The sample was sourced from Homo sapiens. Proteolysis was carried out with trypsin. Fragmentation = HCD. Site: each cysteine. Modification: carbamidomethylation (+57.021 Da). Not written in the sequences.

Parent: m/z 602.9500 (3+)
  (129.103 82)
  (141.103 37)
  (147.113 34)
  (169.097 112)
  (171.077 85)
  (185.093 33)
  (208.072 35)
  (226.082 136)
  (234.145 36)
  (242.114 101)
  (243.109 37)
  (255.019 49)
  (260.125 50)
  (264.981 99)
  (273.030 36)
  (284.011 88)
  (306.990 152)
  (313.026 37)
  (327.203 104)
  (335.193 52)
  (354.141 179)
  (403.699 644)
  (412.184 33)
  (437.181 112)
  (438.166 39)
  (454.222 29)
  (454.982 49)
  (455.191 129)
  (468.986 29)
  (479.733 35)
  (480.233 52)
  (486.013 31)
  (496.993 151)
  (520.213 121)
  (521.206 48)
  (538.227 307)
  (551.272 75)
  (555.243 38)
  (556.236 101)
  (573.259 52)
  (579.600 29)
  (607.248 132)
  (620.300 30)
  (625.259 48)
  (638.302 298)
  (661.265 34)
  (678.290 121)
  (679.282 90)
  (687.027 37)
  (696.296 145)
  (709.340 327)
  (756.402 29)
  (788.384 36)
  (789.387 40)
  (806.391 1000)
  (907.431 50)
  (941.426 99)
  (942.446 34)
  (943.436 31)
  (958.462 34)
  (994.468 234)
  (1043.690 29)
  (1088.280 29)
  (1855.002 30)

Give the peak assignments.
- y1, 147.113
- y2, 234.145
- y3, 335.193
- y5, 551.272
- y6, 638.302
- y7, 709.340
- y8, 806.391
- y8++, 403.699
- y9, 907.431
- y9++, 454.222
- y10, 994.468
- b2, 226.082
- b3, 354.141
- b4, 455.191
- b5, 556.236
- y1-H2O, 129.103
- y8-H2O, 788.384
- b2-H2O, 208.072
- b4-H2O, 437.181
- b4-NH3, 438.166
- b5-H2O, 538.227
- b6-H2O, 625.259
- b7-H2O, 696.296
- int PA-CO, 141.103
- int PA, 169.097
- int TSA-H2O, 242.114
- int NQ, 243.109
- int TSA, 260.125

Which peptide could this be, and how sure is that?
[Gln->pyro-Glu]-QNQTTSAVSTPASSETSK
ID confidence: 99%